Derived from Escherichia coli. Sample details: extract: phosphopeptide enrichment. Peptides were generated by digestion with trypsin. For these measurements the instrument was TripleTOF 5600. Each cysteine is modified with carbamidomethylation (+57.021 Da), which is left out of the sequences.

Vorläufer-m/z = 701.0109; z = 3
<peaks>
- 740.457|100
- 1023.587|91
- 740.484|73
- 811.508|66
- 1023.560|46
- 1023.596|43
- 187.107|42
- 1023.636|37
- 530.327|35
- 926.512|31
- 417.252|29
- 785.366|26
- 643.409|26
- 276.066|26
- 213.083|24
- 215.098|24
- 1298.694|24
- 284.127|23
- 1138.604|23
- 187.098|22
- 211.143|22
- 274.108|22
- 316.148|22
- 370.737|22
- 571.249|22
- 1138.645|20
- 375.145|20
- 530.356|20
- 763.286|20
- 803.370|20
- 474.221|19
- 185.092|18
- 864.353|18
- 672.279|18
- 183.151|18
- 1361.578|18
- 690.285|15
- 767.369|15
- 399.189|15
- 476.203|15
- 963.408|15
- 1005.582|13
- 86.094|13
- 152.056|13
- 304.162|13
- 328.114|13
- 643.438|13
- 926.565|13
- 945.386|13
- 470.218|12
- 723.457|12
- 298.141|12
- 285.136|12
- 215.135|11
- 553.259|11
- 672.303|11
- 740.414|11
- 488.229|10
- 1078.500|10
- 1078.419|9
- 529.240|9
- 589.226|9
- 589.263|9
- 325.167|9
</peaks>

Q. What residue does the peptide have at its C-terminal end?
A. That is arginine (R).

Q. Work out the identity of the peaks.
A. L/I immonium = 86.09; a2 = 187.11; int(PI) = 211.14; int(CD) = 276.07; b3-18 = 298.14; y2 = 304.16; b3 = 316.15; int(DPD) = 328.11; y6^2 = 370.74; b4-18 = 399.19; y3 = 417.25; b5 = 474.22; y4 = 530.33; y5 = 643.41; b7-18 = 672.28; b7 = 690.29; y6 = 740.46; b8-18 = 785.37; b8 = 803.37; y7 = 811.51; b9-18 = 945.39; b9 = 963.41; y9-18 = 1005.58; y9 = 1023.59; b10 = 1078.42; y10 = 1138.60; b13 = 1361.58

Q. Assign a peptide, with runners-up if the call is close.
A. DVTTGDTLCDPDAPIILER (0.99)

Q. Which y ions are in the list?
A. y2, y3, y4, y5, y6, y7, y9 and y10.